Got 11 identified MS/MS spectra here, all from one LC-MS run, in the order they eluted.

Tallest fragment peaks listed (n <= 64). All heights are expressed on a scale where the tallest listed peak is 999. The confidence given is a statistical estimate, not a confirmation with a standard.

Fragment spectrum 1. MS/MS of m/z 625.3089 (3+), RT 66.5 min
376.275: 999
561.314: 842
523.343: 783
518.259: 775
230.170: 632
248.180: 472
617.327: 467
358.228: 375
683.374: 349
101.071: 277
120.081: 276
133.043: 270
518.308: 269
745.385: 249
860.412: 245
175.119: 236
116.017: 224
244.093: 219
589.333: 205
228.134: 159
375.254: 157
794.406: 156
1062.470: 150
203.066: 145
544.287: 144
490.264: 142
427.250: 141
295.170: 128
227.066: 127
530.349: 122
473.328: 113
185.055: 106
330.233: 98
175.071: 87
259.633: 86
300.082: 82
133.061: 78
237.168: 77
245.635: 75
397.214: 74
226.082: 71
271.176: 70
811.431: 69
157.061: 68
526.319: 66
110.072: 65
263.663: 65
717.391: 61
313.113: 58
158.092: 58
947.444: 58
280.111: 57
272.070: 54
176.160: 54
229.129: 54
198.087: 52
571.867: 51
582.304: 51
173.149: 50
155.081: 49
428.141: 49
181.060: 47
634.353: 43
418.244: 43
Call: [TMT6plex]-QC[Carbamidomethyl]VQDSDQC[Carbamidomethyl]FK[TMT6plex] picked at isotope +1
How sure: 90%
Other contenders: none in contention
Mods: a TMT 6/10/11-plex tag on the N-terminus, carbamidomethylation on C2, carbamidomethylation on C9 and a TMT 6/10/11-plex tag on K11
Calculated mass: 1871.8912 Da
Backbone bonds with an ion: 10 of 10
Residues the ladder does not order: none
Peak annotations: 376.275 y1, 523.343 y2, 683.374 y3, 811.431 y4, 358.228 b1, 518.259 b2, 617.327 b3, 745.385 b4, 860.412 b5, 947.444 b6, 1062.470 b7, 794.406 y4-NH3, 330.233 a1, 490.264 a2, 589.333 a3, 717.391 a4, 175.071 int DS-CO, 185.055 int DS-H2O, 203.066 int DS, 228.134 int VQ, 244.093 int QD, 101.071 immonium Q, 120.081 immonium F, 133.043 immonium C(cam), 230.170 intact tag

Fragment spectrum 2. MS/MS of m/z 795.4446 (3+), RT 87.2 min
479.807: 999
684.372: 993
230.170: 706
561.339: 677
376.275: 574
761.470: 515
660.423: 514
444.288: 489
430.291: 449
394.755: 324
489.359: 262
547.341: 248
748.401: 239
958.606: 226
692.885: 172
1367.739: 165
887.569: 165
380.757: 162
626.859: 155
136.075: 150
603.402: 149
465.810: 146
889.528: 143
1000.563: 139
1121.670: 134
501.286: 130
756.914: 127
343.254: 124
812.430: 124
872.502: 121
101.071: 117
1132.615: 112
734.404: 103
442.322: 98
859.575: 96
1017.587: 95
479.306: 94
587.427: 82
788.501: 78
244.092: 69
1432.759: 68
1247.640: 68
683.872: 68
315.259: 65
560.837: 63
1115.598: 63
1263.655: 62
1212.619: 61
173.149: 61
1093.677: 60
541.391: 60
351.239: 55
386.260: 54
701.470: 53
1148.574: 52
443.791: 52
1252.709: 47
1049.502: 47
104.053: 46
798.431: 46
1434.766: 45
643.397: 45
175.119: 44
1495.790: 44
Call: [TMT6plex]-K[TMT6plex]NSVAYMDQQTGNLK[TMT6plex]
How sure: 99%
Other contenders: none in contention
Mods: a TMT 6/10/11-plex tag on the N-terminus, a TMT 6/10/11-plex tag on K1 and a TMT 6/10/11-plex tag on K15
Calculated mass: 2383.3138 Da
Backbone bonds with an ion: 14 of 14
Residues the ladder does not order: none
Peak annotations: 376.275 y1, 489.359 y2, 603.402 y3, 660.423 y4, 761.470 y5, 889.528 y6, 1017.587 y7, 1132.615 y8, 1263.655 y9, 587.427 b1, 701.470 b2, 351.239 b2++, 788.501 b3, 394.755 b3++, 887.569 b4, 444.288 b4++, 958.606 b5, 479.807 b5++, 1121.670 b6, 561.339 b6++, 1252.709 b7, 626.859 b7++, 1367.739 b8, 684.372 b8++, 1495.790 b9, 748.401 b9++, 812.430 b10++, 643.397 y4-NH3, 872.502 y6-NH3, 1000.563 y7-NH3, 859.575 a4, 1093.677 a6, 244.092 int DQ, 101.071 immonium Q, 104.053 immonium M, 136.075 immonium Y, 230.170 intact tag

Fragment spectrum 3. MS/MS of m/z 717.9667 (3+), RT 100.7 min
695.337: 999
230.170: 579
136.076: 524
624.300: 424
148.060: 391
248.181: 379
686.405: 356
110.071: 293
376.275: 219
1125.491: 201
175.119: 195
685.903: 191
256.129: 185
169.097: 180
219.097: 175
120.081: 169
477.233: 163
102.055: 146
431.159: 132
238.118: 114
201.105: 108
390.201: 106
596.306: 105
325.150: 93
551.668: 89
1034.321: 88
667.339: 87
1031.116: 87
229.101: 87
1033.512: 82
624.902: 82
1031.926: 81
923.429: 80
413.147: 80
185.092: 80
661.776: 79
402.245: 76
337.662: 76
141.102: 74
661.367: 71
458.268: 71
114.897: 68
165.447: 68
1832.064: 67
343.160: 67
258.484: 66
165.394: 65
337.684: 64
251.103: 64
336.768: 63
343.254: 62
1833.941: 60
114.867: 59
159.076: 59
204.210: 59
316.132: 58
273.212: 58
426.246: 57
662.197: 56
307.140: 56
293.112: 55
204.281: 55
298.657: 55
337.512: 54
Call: [TMT6plex]-C[Carbamidomethyl]SFAPMSDYESPASSSAE
How sure: 85%
Other contenders: none in contention
Mods: a TMT 6/10/11-plex tag on the N-terminus and carbamidomethylation on C1
Calculated mass: 2150.8975 Da
Backbone bonds with an ion: 8 of 17
Residues the ladder does not order: P5-M6, S7-D8, Y9-S16
Peak annotations: 148.060 y1, 219.097 y2, 390.201 b1, 477.233 b2, 624.300 b3, 695.337 b4, 923.429 b6, 1125.491 b8, 596.306 a3, 667.339 a4, 238.118 int SPA-H2O, 256.129 int SPA, 316.132 int PMS, 343.160 int SPAS, 431.159 int PMSD, 102.055 immonium E, 120.081 immonium F, 136.076 immonium Y, 230.170 intact tag

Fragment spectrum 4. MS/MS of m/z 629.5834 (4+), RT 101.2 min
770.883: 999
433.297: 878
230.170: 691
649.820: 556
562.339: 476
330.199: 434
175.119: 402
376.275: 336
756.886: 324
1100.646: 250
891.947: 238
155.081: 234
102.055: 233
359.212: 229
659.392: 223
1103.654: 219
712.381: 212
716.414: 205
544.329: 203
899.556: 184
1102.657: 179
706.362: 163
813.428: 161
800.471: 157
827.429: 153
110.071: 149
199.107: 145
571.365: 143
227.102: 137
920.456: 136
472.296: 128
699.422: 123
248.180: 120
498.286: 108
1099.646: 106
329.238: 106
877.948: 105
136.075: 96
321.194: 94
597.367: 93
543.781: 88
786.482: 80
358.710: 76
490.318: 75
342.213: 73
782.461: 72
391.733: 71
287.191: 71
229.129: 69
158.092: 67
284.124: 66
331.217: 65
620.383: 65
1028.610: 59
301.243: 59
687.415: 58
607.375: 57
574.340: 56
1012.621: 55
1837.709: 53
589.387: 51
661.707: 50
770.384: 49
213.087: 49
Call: [TMT6plex]-GPNVDMSRPDIEIEGP[Oxidation]EGK[TMT6plex] picked at isotope +1
How sure: 90%
Other contenders: none in contention
Mods: a TMT 6/10/11-plex tag on the N-terminus, oxidation on P16 and a TMT 6/10/11-plex tag on K19
Calculated mass: 2513.2837 Da
Backbone bonds with an ion: 13 of 18
Residues the ladder does not order: P2-N3, V4-D5, M6-R8, P9-D10
Peak annotations: 376.275 y1, 433.297 y2, 562.339 y3, 287.191 b1, 498.286 b3, 712.381 b5, 543.781 b8++, 649.820 b10++, 706.362 b11++, 770.883 b12++, 827.429 b13++, 891.947 b14++, 920.456 b15++, 544.329 y3-H2O, 213.087 int PD, 102.055 immonium E, 230.170 intact tag

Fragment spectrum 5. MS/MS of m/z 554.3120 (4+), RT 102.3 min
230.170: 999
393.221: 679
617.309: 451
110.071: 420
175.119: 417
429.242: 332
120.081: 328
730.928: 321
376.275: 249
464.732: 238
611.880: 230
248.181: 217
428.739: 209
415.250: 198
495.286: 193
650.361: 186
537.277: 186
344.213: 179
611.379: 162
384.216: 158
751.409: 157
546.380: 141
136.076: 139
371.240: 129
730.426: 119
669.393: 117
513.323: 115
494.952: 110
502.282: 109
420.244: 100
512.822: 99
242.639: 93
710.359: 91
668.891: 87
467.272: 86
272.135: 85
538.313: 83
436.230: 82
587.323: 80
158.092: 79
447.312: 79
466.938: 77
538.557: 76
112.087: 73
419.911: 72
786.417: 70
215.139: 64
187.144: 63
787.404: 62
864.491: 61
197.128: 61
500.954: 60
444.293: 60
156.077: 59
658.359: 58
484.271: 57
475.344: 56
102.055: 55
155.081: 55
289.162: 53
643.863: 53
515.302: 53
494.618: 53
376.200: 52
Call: [TMT6plex]-NASDM[Oxidation]IDK[TMT6plex]LTLTFNR picked at isotope +1
How sure: 90%
Other contenders: none in contention
Mods: a TMT 6/10/11-plex tag on the N-terminus, oxidation on M5 and a TMT 6/10/11-plex tag on K8
Calculated mass: 2212.1927 Da
Backbone bonds with an ion: 13 of 14
Residues the ladder does not order: M5-I6
Peak annotations: 175.119 y1, 289.162 y2, 436.230 y3, 537.277 y4, 650.361 y5, 751.409 y6, 864.491 y7, 611.379 y8++, 668.891 y9++, 428.739 y12++++, 344.213 b1, 415.250 b2, 502.282 b3, 617.309 b4, 158.092 y1-NH3, 272.135 y2-NH3, 484.271 b3-H2O, 112.087 immonium R-NH3, 120.081 immonium F, 230.170 intact tag, 611.880 y8++ 13C, 669.393 y9++ 13C

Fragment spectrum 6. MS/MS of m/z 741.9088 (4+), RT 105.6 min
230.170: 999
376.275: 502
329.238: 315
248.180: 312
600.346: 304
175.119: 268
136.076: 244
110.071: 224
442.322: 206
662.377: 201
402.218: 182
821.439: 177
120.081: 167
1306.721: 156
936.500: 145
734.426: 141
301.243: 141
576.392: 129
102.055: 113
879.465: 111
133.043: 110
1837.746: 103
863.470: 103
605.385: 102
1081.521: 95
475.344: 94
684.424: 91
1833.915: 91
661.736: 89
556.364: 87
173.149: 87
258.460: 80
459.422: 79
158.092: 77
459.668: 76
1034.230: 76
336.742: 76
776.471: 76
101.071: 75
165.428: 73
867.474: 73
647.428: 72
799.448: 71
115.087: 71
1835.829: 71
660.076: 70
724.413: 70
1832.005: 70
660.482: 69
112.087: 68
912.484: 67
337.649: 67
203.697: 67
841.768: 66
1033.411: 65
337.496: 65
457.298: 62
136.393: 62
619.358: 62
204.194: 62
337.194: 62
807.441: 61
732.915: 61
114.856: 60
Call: [TMT6plex]-VIYEENC[Carbamidomethyl]FK[TMT6plex]PQTIQRPLASGR
How sure: 90%
Other contenders: none in contention
Mods: a TMT 6/10/11-plex tag on the N-terminus, carbamidomethylation on C7 and a TMT 6/10/11-plex tag on K9
Calculated mass: 2963.6057 Da
Backbone bonds with an ion: 8 of 20
Residues the ladder does not order: N6-K9, P10-R15, P16-G20
Peak annotations: 175.119 y1, 600.346 y6, 662.377 y12++, 841.768 y19+++, 879.465 y20+++, 329.238 b1, 442.322 b2, 605.385 b3, 734.426 b4, 863.470 b5, 821.439 b9++, 158.092 y1-NH3, 867.474 y8-NH3, 1306.721 y12-NH3, 301.243 a1, 684.424 int K[TMT6plex]PQT, 724.413 int PQTIQR, 101.071 immonium Q, 102.055 immonium E, 112.087 immonium R-NH3, 120.081 immonium F, 133.043 immonium C(cam), 136.076 immonium Y, 230.170 intact tag

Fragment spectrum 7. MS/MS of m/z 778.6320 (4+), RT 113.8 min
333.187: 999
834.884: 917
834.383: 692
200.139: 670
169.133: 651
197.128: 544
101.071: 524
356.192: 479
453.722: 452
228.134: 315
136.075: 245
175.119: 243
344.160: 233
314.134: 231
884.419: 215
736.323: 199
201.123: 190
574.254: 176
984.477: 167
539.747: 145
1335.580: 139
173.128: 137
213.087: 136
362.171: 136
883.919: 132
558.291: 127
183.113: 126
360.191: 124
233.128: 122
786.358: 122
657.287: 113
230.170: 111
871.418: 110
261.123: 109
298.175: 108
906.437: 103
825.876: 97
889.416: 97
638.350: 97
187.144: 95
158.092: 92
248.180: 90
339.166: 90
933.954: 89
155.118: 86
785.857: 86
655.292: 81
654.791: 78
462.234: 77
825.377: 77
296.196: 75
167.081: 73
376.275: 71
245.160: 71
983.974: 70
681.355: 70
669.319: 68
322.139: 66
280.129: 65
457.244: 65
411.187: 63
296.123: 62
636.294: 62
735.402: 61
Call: [TMT6plex]-QPDTPYTITVVPVYTEGDGGRTSDTGR
How sure: 90%
Other contenders: none in contention
Mods: a TMT 6/10/11-plex tag on the N-terminus
Calculated mass: 3110.5359 Da
Backbone bonds with an ion: 11 of 26
Residues the ladder does not order: Q1-I8, T9-V10, T15-E16, G17-D18, G19-R21, T22-D24, T25-G26
Peak annotations: 175.119 y1, 333.187 y3, 636.294 y6, 906.437 y9, 453.722 y9++, 539.747 y11++, 654.791 y13++, 736.323 y14++, 785.857 y15++, 834.383 y16++, 883.919 y17++, 983.974 y19++, 158.092 y1-NH3, 889.416 y9-NH3, 825.377 y16-H2O++, 825.876 y16-NH3++, 296.123 int PDT-H2O, 296.196 int VVP, 314.134 int PDT, 344.160 int TPY-H2O, 360.191 int PVY, 362.171 int TPY, 411.187 int PDTP, 101.071 immonium Q, 136.075 immonium Y, 230.170 intact tag, 655.292 y13++ 13C, 786.358 y15++ 13C, 834.884 y16++ 13C, 884.419 y17++ 13C

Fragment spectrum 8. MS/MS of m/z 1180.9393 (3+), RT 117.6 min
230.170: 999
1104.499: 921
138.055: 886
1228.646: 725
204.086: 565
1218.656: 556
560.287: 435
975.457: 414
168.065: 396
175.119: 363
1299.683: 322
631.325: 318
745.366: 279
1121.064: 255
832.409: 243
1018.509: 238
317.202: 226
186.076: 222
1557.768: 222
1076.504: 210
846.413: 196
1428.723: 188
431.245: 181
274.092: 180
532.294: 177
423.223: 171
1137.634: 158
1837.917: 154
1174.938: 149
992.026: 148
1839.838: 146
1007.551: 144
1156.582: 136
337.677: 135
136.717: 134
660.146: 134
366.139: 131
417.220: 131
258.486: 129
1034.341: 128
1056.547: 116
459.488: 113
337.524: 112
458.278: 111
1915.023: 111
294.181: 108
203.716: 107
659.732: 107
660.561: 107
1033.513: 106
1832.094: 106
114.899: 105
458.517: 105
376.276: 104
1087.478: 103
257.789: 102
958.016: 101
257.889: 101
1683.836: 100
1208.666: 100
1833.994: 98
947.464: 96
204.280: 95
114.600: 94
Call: [TMT6plex]-SNEANTEEPPVEVK[TMT6plex]EEAPISVGMLNGGQR picked at isotope +1
How sure: 99%
Other contenders: none in contention
Mods: a TMT 6/10/11-plex tag on the N-terminus and a TMT 6/10/11-plex tag on K14
Calculated mass: 3538.7979 Da
Backbone bonds with an ion: 18 of 28
Residues the ladder does not order: P9-E12, P18-I19, S20-V21, G22-N25, G26-Q28
Peak annotations: 175.119 y1, 417.220 y4, 832.409 y8, 1018.509 y10, 1228.646 y12, 1299.683 y13, 1428.723 y14, 1557.768 y15, 1915.023 y16, 958.016 y16++, 1007.551 y17++, 1218.656 y21++, 317.202 b1, 431.245 b2, 560.287 b3, 631.325 b4, 745.366 b5, 846.413 b6, 975.457 b7, 1104.499 b8, 992.026 b14++, 1056.547 b15++, 1121.064 b16++, 1156.582 b17++, 1087.478 b8-NH3, 532.294 a3, 947.464 a7, 1076.504 a8, 1174.938 precursor-NH3+++, 294.181 int PPV, 423.223 int EPPV, 230.170 intact tag

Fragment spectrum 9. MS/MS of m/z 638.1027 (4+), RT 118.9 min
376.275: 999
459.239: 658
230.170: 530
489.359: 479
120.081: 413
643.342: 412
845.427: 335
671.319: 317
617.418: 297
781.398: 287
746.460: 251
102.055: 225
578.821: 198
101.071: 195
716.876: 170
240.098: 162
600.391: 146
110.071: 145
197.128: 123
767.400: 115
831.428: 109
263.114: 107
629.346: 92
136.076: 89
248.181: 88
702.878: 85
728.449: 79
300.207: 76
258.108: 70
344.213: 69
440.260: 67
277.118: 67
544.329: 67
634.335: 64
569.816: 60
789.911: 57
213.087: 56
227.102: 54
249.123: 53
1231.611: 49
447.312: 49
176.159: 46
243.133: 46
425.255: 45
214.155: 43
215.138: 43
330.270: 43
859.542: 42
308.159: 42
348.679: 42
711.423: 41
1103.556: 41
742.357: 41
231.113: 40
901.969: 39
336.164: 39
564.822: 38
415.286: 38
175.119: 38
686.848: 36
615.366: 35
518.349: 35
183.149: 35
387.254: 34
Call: [TMT6plex]-NDPDAGK[TMT6plex]EFEQIEQLK[TMT6plex] picked at isotope +1
How sure: 99%
Other contenders: none in contention
Mods: a TMT 6/10/11-plex tag on the N-terminus, a TMT 6/10/11-plex tag on K7 and a TMT 6/10/11-plex tag on K16
Calculated mass: 2547.3789 Da
Backbone bonds with an ion: 13 of 15
Residues the ladder does not order: P3-D4, G6-K7
Peak annotations: 376.275 y1, 489.359 y2, 617.418 y3, 746.460 y4, 859.542 y5, 344.213 b1, 459.239 b2, 671.319 b4, 742.357 b5, 578.821 b7++, 643.342 b8++, 716.876 b9++, 781.398 b10++, 845.427 b11++, 901.969 b12++, 600.391 y3-NH3, 728.449 y4-H2O, 569.816 b7-H2O++, 634.335 b8-H2O++, 213.087 int DP, 215.138 int IE-CO, 240.098 int EQ-H2O, 243.133 int IE, 249.123 int EF-CO, 258.108 int EQ, 277.118 int EF, 415.286 int GK[TMT6plex], 544.329 int GK[TMT6plex]E, 615.366 int AGK[TMT6plex]E, 101.071 immonium Q, 102.055 immonium E, 120.081 immonium F, 230.170 intact tag

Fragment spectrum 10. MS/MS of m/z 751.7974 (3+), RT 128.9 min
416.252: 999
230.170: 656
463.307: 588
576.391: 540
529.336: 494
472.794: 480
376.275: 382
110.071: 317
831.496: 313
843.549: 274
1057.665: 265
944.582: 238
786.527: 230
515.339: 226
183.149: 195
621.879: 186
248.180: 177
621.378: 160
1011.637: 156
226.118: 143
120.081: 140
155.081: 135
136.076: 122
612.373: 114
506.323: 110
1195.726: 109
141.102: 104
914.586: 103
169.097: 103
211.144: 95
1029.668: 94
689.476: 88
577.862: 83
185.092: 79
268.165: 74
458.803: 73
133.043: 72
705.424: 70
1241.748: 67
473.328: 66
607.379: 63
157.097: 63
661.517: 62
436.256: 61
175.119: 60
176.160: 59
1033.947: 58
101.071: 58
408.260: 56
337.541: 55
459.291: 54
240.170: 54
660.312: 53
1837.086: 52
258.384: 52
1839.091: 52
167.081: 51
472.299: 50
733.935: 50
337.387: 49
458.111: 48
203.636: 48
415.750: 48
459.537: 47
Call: [TMT6plex]-EK[TMT6plex]DLLPSPAGPILSK[TMT6plex] picked at isotope +1
How sure: 99%
Other contenders: none in contention
Mods: a TMT 6/10/11-plex tag on the N-terminus, a TMT 6/10/11-plex tag on K2 and a TMT 6/10/11-plex tag on K15
Calculated mass: 2251.3760 Da
Backbone bonds with an ion: 12 of 14
Residues the ladder does not order: E1-D3
Peak annotations: 376.275 y1, 463.307 y2, 576.391 y3, 689.476 y4, 786.527 y5, 843.549 y6, 914.586 y7, 1011.637 y8, 506.323 y8++, 1195.726 y10, 831.496 b3, 416.252 b3++, 944.582 b4, 472.794 b4++, 1057.665 b5, 529.336 b5++, 577.862 b6++, 1241.748 b7, 621.378 b7++, 705.424 b9++, 733.935 b10++, 612.373 b7-H2O++, 1029.668 a5, 141.102 int PA-CO, 155.081 int GP, 157.097 int PS-CO, 167.081 int PS-H2O, 169.097 int PA, 183.149 int LP-CO, 185.092 int PS, 211.144 int LP, 226.118 int PAG, 268.165 int GPI, 436.256 int PAGPI, 230.170 intact tag, 621.879 b7++ 13C

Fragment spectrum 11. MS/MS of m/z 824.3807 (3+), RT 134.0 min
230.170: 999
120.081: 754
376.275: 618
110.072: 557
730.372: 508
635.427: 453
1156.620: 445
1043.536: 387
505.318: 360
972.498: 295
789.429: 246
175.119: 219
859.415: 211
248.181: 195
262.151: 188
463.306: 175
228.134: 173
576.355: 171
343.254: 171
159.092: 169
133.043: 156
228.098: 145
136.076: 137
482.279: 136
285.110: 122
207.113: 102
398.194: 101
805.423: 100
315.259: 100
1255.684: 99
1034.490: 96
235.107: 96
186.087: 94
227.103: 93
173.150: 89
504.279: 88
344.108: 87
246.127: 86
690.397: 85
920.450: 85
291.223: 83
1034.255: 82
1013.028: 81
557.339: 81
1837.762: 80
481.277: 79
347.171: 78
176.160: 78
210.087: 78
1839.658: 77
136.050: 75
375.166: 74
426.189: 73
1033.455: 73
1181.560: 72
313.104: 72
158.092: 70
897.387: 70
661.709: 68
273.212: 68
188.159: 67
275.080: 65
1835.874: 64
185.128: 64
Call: INAGFGDDLNC[Carbamidomethyl]IFNDDNAEK[TMT6plex]
How sure: 90%
Other contenders: none in contention
Mods: carbamidomethylation on C11 and a TMT 6/10/11-plex tag on K20
Calculated mass: 2470.1274 Da
Backbone bonds with an ion: 9 of 19
Residues the ladder does not order: I1-N2, A3-I12
Peak annotations: 376.275 y1, 505.318 y2, 576.355 y3, 690.397 y4, 805.423 y5, 920.450 y6, 1034.490 y7, 1181.560 y8, 228.134 b2, 120.081 immonium F, 133.043 immonium C(cam), 230.170 intact tag

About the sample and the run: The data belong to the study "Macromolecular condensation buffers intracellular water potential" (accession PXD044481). The sample was taken from Mus musculus. Lysis in urea, Lys-C/trypsin digestion, TMT10plex labelling, pooled, basic pH reverse-phase fractionation into 18 fractions, nanoLC-MS/MS on Q Exactive Plus, data-dependent acquisition. Recorded for this sample: material: primary lung fibroblasts; tmt channels: control, hypoosmotic, hyperosmotic, low temperature, high temperature (duplicates) mixed in one run. Protein digestion was performed with trypsin. Tandem mass spectra were obtained by HCD.